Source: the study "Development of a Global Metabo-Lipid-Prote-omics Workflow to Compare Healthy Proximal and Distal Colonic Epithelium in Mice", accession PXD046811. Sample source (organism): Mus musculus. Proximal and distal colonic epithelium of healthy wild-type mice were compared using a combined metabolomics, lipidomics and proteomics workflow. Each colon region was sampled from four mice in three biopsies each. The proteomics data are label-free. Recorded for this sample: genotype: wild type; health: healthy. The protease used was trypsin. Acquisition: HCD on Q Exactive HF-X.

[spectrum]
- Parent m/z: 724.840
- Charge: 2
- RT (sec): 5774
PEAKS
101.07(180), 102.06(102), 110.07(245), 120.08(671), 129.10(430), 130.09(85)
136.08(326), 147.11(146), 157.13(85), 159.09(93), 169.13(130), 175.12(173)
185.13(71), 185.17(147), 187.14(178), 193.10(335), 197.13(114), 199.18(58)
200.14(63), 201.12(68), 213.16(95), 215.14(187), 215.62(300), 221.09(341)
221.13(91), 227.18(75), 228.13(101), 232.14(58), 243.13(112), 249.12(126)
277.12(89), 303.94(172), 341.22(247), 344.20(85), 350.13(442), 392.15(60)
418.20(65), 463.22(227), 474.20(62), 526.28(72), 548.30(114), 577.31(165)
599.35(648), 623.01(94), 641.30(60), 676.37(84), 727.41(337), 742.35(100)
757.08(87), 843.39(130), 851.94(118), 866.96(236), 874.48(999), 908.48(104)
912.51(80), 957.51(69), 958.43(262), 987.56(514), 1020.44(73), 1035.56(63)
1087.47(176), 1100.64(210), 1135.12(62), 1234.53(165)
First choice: LTFEDTTDFFGR, 99%
Mods: none
Molecular formula: C66H93N15O22
Calculated mass: 1447.6620 Da
Matched intensity: 22%
Backbone bonds with an ion: 9 of 11
Taxon: Mus musculus
Residues the ladder does not order: L1-T2
Ion assignments:
  102.06 immonium E
  120.08 immonium F
  175.12 y_1
  187.14 a_2
  197.13 b_2-H2O
  215.14 b_2
  232.14 y_2
  344.20 b_3-H2O
  392.15 FED internal
  526.28 y_4
  641.30 y_5
  742.35 y_6
  843.39 y_7
  958.43 y_8
  1087.47 y_9
  1234.53 y_10
Likely co-fragmented peptide: GYELLFQPEVVR (2+, m/z 725.39): b_2 221.09, b_3 350.13, b_4 463.22, y_5 599.35, y_6 727.41, y_7 874.48, y_8 987.56, y_9 1100.64